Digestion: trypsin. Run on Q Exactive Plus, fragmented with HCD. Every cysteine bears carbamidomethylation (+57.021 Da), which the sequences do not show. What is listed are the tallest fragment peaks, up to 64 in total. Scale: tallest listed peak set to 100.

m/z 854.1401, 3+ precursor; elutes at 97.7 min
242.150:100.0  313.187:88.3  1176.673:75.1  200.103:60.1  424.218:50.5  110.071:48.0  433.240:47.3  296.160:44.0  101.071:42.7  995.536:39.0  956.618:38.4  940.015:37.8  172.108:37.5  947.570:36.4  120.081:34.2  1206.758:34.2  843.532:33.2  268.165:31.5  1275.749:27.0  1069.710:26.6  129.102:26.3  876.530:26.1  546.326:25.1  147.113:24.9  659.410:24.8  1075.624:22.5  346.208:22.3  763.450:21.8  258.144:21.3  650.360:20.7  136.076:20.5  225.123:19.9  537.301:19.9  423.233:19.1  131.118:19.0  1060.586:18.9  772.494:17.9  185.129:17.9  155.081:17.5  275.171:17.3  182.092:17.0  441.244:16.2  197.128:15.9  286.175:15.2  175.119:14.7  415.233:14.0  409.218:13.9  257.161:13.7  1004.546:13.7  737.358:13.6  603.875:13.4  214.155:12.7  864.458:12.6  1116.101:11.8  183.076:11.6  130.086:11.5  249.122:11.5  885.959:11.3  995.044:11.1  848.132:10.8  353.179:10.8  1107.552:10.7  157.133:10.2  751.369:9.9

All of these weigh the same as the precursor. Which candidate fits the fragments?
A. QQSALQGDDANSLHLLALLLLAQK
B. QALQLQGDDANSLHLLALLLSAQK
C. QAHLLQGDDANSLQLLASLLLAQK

Answer: B, QALQLQGDDANSLHLLALLLSAQK. b and y ions matched to peaks: 3 for A, 17 for B and 8 for C.

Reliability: confident, 99%
Matched peaks: [(147.11, "y1+"), (275.17, "y2+"), (346.21, "y3+"), (433.24, "y4+"), (546.33, "y5+"), (659.41, "y6+"), (772.49, "y7+"), (843.53, "y8+"), (956.62, "y9+"), (1069.71, "y10+"), (1206.76, "y11+"), (603.88, "y11++"), (940.02, "y18++"), (1060.59, "y20++"), (200.10, "b2+"), (313.19, "b3+"), (441.24, "b4+"), (129.10, "y1-H2O+"), (130.09, "y1-NH3+"), (257.16, "y2-H2O+"), (258.14, "y2-NH3+"), (415.23, "y4-H2O+"), (995.04, "y19-H2O++"), (995.54, "y19-NH3++"), (1116.10, "y21-NH3++"), (182.09, "b2-H2O+"), (183.08, "b2-NH3+"), (296.16, "b3-NH3+"), (423.23, "b4-H2O+"), (424.22, "b4-NH3+"), (537.30, "b5-NH3+"), (737.36, "b14-H2O++"), (885.96, "b17-H2O++"), (101.07, "a1+"), (172.11, "a2+"), (848.13, "prec-H2O+++"), (214.16, "LQ-CO internal"), (242.15, "LQ internal"), (110.07, "imm(H)")]
Probably co-isolated: LATFVTQALIQLYAR (2+), giving y1+ 175.12, b2+ 185.13, b3+ 286.18, y3+ 409.22, y5+ 650.36, y6+ 763.45, y7+ 876.53, y8+ 947.57, y9+ 1075.62, y10+ 1176.67, y11+ 1275.75